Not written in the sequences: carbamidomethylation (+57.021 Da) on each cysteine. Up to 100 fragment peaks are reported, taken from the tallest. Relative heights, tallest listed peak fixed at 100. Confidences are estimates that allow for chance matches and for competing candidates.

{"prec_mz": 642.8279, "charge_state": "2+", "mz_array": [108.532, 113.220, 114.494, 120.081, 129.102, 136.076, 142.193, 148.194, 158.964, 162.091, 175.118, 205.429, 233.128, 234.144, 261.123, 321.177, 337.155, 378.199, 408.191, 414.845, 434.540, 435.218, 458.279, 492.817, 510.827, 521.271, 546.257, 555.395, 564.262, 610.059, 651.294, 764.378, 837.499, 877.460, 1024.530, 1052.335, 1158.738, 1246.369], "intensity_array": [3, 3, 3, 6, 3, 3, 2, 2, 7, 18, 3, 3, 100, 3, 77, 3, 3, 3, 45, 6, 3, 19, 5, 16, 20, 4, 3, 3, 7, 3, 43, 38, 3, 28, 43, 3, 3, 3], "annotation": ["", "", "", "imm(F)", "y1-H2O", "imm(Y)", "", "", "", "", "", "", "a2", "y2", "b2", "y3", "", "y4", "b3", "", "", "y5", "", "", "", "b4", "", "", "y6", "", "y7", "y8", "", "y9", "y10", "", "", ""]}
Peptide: (+26)-AYFLISEGGSSK (confidence 0.80)
Measured neutral mass: 1283.641 Da

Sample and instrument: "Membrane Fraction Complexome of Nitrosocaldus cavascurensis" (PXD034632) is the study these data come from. Species: Candidatus Nitrosocaldus cavascurensis. The sample: material: cell membrane fraction; medium: freshwater medium with 1 mM ammonium chloride and 1 mM pyruvate; setting: bioreactor batch culture at 68 °C, pH 7.0; extract: n-dodecyl-beta-D-maltoside solubilized membrane proteins, blue-native PAGE gel bands. Digestion of the proteins employed trypsin. The experiment used Q Exactive HF as its mass spectrometer. Fragment m/z values are singly charged equivalents where a charge could be assigned, and as recorded otherwise.